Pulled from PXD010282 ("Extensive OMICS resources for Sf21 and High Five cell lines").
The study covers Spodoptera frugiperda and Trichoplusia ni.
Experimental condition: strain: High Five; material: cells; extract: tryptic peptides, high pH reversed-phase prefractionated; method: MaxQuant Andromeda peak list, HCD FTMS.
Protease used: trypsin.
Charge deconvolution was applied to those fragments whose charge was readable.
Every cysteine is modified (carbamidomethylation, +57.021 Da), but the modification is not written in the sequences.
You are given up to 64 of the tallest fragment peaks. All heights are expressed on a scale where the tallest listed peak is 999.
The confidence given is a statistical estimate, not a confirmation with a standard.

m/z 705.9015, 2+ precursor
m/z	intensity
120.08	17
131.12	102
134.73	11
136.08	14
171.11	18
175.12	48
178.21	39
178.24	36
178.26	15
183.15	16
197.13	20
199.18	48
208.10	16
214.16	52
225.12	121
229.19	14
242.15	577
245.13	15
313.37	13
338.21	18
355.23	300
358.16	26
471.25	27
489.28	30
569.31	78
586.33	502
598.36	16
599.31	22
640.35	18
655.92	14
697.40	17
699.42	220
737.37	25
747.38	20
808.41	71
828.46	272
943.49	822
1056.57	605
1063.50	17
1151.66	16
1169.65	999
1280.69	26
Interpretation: GLALLDADPLKER 99%
Modifications: none
Elemental formula: C62H107N17O20
Calculated mass: 1409.7878 Da
Explained intensity: 69%
Observed mass: 1409.788 Da
Residues whose order the peaks leave open: G1-L2, A7-E12
Identified fragments:
175.12,y1
828.46,y7
943.49,y8
1056.57,y9
1169.65,y10
171.11,b2
242.15,b3
355.23,b4
214.16,a3